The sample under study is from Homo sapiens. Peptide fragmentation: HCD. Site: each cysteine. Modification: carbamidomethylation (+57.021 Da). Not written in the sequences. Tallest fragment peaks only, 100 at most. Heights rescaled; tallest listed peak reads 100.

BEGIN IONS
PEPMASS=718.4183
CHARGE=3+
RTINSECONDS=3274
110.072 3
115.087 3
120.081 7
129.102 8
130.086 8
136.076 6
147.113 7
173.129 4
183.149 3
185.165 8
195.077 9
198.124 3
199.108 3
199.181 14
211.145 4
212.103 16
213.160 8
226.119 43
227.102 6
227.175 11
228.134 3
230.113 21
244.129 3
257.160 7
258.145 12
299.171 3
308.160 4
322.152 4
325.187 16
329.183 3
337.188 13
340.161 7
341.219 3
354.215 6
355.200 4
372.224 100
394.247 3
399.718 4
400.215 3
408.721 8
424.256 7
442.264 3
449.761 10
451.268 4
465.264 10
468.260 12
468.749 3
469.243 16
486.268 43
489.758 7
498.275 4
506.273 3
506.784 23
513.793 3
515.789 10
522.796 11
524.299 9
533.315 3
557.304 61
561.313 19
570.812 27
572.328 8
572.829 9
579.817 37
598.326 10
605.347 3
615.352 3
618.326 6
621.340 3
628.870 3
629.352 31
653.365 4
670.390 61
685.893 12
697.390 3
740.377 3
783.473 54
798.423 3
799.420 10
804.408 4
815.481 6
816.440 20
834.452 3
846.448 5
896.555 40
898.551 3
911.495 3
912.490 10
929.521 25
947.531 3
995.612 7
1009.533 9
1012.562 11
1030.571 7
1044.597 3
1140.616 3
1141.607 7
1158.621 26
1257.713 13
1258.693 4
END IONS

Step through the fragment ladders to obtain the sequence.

Precursor: m/z 718.4183; charge: 3+; neutral mass: 2152.233 Da.

y series read C-terminus first; origin at water plus a proton (19.018):
y1 147.113: +128.095 = K
y3 372.224: +225.111 = a gap, perhaps P + Q
y4 486.268: +114.044 = N
y5 557.304: +71.036 = A
y6 670.390: +113.086 = L/I
y7 783.473: +113.083 = L/I
y8 896.555: +113.082 = L/I
Interval from the last y ion to the full peptide (MH+): 1256.69 = an open gap

The b-ion series, read from the N-terminus, with a start of 1.007 (one proton):
b2 212.103: +211.096 = a gap, perhaps N + P
b3 325.187: +113.084 = L/I
b4 424.256: +99.069 = V
b5 561.313: +137.057 = H
b? 816.440: +255.127 = an open gap
b? 929.521: +113.081 = L/I
b? 1030.571: +101.050 = T
b? 1158.621: +128.050 = Q

Joining the ladders at b 1158.621 and y 896.555: 99.07 = V

What the steps support is {211.096}LVH{255.127}LTQVLLLAN{225.111}K; they leave the rest open. L = Leu or Ile.

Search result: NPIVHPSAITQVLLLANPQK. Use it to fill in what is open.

Gap 211.096 -> NP (211.096)
Gap 255.127 -> PSA (255.122)
Gap 225.111 -> PQ (225.111)
Whole peptide: calculated 2152.237 Da, measured 2152.233.

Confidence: high
Annotation: H immonium 110.072; y1-H2O 129.102; y1-NH3 130.086; y1 147.113; int(PI-CO) 183.149; int(IV-CO) 185.165; b2-NH3 195.077; int(PQ-CO) 198.124; int(LL-CO) 199.181; int(PI) 211.145; b2 212.103; int(IV) 213.160; int(PQ) 226.119; int(LL) 227.175; int(QV) 228.134; int(TQ) 230.113; y2-H2O 257.160; y2-NH3 258.145; int(LAN) 299.171; b3-NH3 308.160; int(HPS) 322.152; b3 325.187; int(TQV) 329.183; int(NPQ) 340.161; int(QVL) 341.219; y3-H2O 354.215; y3-NH3 355.200; y3 372.224; b8-H2O^2 399.718; b8^2 408.721; b4 424.256; int(ITQV) 442.264; b9^2 465.264; y4-H2O 468.260; y4-NH3 469.243; y4 486.268; b10-H2O^2 506.784; b10^2 515.789; y5 557.304; b5 561.313; b11-H2O^2 570.812; b11^2 579.817; b12^2 629.352; y6-NH3 653.365; y6 670.390; b13^2 685.893; y7 783.473; b8-H2O 798.423; b8 816.440; y8 896.555; b9-NH3 912.490; b9 929.521; b10-H2O 1012.562; b10 1030.571; b11-H2O 1140.616; b11-NH3 1141.607; b11 1158.621